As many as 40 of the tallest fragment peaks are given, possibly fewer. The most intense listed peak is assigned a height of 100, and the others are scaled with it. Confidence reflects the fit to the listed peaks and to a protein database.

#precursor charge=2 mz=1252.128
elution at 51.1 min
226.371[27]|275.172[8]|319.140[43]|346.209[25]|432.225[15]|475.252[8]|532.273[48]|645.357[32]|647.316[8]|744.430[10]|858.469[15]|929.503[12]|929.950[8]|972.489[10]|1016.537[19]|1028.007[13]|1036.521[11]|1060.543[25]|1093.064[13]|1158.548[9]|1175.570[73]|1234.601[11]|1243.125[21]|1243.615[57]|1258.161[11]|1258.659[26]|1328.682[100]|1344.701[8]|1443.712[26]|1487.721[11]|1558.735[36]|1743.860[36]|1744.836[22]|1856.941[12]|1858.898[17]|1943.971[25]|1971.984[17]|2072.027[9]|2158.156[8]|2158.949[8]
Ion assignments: 275.172: y2 +QK, 346.209: y3 +A, 475.252: y4 +E, 532.273: y5 +G, 645.357: y6 +L, 744.430: y7 +V, 858.469: y8 +N, 929.503: y9 +A, 1016.537: y10 +S, 1328.682: y13 +PSQ, 1443.712: y14 +D, 1558.735: y15 +D, 1743.860: y16 +K[Carbamidomethyl], 1856.941: y17 +L, 1943.971: y18 +S, 972.489: y18(2+), 2072.027: y19 +Q, 1036.521: y19(2+), 1093.064: y20(2+) +I, 319.140: b3 +NGF, 432.225: b4 +I, 647.316: b6 +QS, 1060.543: b9 +LK[Carbamidomethyl]D, 1175.570: b10 +D, 1487.721: b13 +PSQ, 1858.898: b17, 929.950: b17(2+), 1971.984: b18 +L, 1028.007: y19-NH3(2+), 1158.548: b10-NH3, 1243.125: parent-H2O(2+), 1243.615: parent-NH3(2+)
Plausible peptides:
- NGFIQSLK[Carbamidomethyl]DDPSQSANVLGEAQK	90%
Molecular formula: C106H171N31O39 | Backbone bonds with an ion: 17 of 22 | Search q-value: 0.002 | Protein's organism: Staphylococcus aureus

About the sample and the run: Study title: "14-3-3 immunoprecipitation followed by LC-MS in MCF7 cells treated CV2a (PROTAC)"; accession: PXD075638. The sample material stems from Homo sapiens. The sample: strain: MCF7; material: cells; extract: pan-14-3-3 immunoprecipitation. The proteins were cleaved with trypsin. The mass spectrometer used was Orbitrap Exploris 480, with HCD as the fragmentation method.